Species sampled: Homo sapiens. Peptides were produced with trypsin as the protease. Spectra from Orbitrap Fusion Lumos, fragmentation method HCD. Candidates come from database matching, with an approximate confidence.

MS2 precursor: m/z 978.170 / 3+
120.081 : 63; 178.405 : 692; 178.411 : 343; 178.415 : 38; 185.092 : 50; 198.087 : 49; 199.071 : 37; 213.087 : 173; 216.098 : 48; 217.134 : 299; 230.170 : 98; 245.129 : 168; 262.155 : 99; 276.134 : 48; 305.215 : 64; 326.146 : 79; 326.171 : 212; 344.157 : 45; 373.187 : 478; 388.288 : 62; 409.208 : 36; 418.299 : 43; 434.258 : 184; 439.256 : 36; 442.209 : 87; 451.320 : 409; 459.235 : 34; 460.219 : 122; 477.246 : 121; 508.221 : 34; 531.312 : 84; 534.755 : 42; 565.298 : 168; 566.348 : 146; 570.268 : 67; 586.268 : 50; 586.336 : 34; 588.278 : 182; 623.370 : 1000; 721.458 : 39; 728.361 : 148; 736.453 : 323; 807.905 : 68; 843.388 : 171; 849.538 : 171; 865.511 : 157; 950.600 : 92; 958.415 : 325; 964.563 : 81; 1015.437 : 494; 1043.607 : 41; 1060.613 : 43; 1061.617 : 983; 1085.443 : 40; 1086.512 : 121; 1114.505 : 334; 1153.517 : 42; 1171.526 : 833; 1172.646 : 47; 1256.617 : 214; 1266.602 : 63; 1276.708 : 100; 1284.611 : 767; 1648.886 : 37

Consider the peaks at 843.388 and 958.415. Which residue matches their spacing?
The residue mass of aspartate (D) is 115.027, which matches the gap of 115.027.

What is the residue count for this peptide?
Its length is 21 residues.

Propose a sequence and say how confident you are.
#1 (tmtpro)-EMYDDGVGLPFQSQPDLIGDK(tmtpro): 0.99

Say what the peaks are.
immonium F = 120.081, internal PD-CO = 185.092, internal QS-H2O = 198.087, internal PD = 213.087, internal QS = 216.098, internal PF-CO = 217.134, internal PF = 245.129, internal FQ = 276.134, whole tag = 305.215, internal QSQ-H2O = 326.146, internal PDL = 326.171, internal QSQ = 344.157, internal PFQ = 373.187, b1 = 434.258, internal PDLI = 439.256, y1 = 451.320, internal PFQS = 460.219, y7(2+) = 531.312, b2 = 565.298, y2 = 566.348, y8-H2O(2+) = 586.336, internal PFQSQ = 588.278, y3 = 623.370, b3 = 728.361, y4 = 736.453, b4 = 843.388, y5 = 849.538, b5 = 958.415, y6 = 964.563, b6 = 1015.437, y7-H2O = 1043.607, y7 = 1061.617, a7 = 1086.512, b7 = 1114.505, b8-H2O = 1153.517, b8 = 1171.526, y8-NH3 = 1172.646, a9 = 1256.617, b9-H2O = 1266.602, y9 = 1276.708, b9 = 1284.611, y12 = 1648.886

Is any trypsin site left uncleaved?
No, none.

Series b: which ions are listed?
b1, b2, b3, b4, b5, b6, b7, b8 and b9.